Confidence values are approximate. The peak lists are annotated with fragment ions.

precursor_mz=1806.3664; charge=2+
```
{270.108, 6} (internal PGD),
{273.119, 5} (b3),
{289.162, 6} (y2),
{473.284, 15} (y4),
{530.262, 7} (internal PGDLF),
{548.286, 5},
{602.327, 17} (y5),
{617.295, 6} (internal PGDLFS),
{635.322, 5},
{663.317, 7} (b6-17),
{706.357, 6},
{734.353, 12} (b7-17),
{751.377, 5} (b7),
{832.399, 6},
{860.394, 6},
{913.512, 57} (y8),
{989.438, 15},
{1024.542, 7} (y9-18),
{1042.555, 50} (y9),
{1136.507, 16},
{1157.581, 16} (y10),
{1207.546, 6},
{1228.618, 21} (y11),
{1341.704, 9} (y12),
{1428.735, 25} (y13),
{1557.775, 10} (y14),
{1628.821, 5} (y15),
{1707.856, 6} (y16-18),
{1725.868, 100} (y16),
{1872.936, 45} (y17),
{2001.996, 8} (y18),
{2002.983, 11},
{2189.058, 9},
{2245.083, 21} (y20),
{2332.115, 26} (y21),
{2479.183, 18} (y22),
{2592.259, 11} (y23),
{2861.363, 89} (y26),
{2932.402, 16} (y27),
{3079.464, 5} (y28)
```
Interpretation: ANSLFFAPGDLFSGWEFPAESLADEPTIEALNR - 99%
Mods: none | Chemical formula: C166H239N39O52 | Theoretical neutral mass: 3610.7256 Da | Precursor error: -2.0 ppm | Intensity explained: 88% | Cleavages seen: 22 of 32 | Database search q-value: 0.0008 | From protein: Endonuclease YhcR (yhcR2, A0ABY3ZAI3) | Taxon: Streptomyces rimosus | Precursor neutral mass: 3610.718 Da | Residues the ladder does not order: A1-S3, L4-F5, P8-D10, G14-W15, P26-I28, A30-L31, N32-R33

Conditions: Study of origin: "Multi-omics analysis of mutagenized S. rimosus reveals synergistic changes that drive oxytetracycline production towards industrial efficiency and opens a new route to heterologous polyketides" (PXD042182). organism=Streptomyces rimosus subsp. rimosus. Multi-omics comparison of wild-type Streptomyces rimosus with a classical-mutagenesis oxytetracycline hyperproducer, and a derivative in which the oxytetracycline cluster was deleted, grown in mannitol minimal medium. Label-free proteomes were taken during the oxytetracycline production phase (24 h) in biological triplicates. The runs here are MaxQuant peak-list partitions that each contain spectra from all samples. Experimental condition: material: cells. The peptides result from digestion with trypsin. Spectra from Q Exactive HF. Fragment m/z values are singly charged equivalents where a charge could be assigned, and as recorded otherwise.